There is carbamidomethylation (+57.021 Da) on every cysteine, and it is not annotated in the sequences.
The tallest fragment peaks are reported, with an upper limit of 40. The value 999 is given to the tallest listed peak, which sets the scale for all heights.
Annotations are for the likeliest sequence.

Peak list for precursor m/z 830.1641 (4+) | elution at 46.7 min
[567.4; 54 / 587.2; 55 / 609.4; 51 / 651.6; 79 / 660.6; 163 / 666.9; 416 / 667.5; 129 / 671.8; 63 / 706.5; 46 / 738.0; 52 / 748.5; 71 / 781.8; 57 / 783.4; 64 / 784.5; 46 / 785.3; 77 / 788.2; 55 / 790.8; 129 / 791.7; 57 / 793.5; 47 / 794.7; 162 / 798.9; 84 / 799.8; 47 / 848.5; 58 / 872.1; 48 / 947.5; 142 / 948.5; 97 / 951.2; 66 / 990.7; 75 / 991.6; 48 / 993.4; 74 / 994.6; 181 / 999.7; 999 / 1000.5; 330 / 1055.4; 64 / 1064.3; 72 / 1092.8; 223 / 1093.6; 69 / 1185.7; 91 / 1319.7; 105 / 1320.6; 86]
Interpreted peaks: y(13)++ (790.8), y(19)++ (1092.8), b(8) (848.5), b(18)++ (951.2), b(19)++ +P (999.7), y(16)++ or y(26)+++ (947.5)
Possible identities:
1. QDFSLSVALDGGSM(+15.99)LVTYPYDKPVQTVENK (60%)

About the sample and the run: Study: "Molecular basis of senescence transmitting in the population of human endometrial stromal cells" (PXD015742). The sample was prepared from Homo sapiens. Sample conditions: strain: endometrial stromal cells from menstrual blood; material: conditioned medium (secretome); treatment: sublethal H2O2 oxidative stress (senescent); time: 7 days after oxidative stress; medium: serum-free DMEM/F12, 16 h conditioning. The peptides come from proteins digested with trypsin. MS/MS acquired on LTQ Orbitrap Velos. Low-resolution MS/MS; allow 0.5 m/z on fragment masses.